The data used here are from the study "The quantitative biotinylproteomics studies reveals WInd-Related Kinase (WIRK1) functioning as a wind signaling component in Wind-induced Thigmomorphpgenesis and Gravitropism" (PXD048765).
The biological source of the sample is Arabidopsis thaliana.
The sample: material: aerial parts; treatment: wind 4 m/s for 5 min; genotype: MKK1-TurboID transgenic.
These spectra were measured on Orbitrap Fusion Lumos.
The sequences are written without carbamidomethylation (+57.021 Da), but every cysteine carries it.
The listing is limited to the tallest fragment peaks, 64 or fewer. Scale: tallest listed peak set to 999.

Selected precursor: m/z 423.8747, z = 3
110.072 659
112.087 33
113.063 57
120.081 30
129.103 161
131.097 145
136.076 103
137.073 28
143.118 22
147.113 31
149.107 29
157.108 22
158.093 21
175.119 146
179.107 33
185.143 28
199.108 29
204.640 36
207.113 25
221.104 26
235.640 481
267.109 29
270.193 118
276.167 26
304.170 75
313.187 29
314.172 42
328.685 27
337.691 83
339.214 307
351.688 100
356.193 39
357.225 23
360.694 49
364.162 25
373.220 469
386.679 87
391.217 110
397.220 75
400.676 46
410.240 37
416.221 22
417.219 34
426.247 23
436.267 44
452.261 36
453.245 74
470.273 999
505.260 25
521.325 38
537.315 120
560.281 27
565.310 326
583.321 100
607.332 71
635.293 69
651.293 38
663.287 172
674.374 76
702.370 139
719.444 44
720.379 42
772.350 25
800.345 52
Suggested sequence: RLS[Phospho]PEHPPTR (confidence 0.99)
Mods: phosphorylation on S3
Chemical formula: C51H85N18O18P
Theoretical neutral mass: 1268.6027 Da
Precursor error: -0.3 ppm
Matched intensity: 73%
Cleavages seen: 7 of 9
Source protein: E3 ubiquitin ligase PQT3-like (At5g47430, B9DFV2)
Residues: 685-694
Annotation:
110.072 659 H immonium
112.087 33 R-NH3 immonium
113.063 57 unknown
120.081 30 unknown
129.103 161 unknown
131.097 145 unknown
136.076 103 unknown
137.073 28 unknown
143.118 22 unknown
147.113 31 unknown
149.107 29 unknown
157.108 22 y1-H2O
158.093 21 y1-NH3
175.119 146 y1
179.107 33 unknown
185.143 28 unknown
199.108 29 int PT
204.640 36 unknown
207.113 25 unknown
221.104 26 unknown
235.640 481 y4++
267.109 29 int EH
270.193 118 b2
276.167 26 y2
304.170 75 y5++
313.187 29 unknown
314.172 42 unknown
328.685 27 unknown
337.691 83 unknown
339.214 307 b3-H3PO4
351.688 100 b6-H3PO4++
356.193 39 y3-NH3
357.225 23 unknown
360.694 49 unknown
364.162 25 int PEH
373.220 469 y3
386.679 87 unknown
391.217 110 precursor-H3PO4+++
397.220 75 unknown
400.676 46 b6++
410.240 37 unknown
416.221 22 unknown
417.219 34 y7++
426.247 23 unknown
436.267 44 b4-H3PO4
452.261 36 y4-H2O
453.245 74 y4-NH3
470.273 999 y4
505.260 25 unknown
521.325 38 unknown
537.315 120 unknown
560.281 27 unknown
565.310 326 b5-H3PO4
583.321 100 unknown
607.332 71 y5
635.293 69 a5
651.293 38 unknown
663.287 172 b5
674.374 76 unknown
702.370 139 b6-H3PO4
719.444 44 unknown
720.379 42 unknown
772.350 25 a6
800.345 52 b6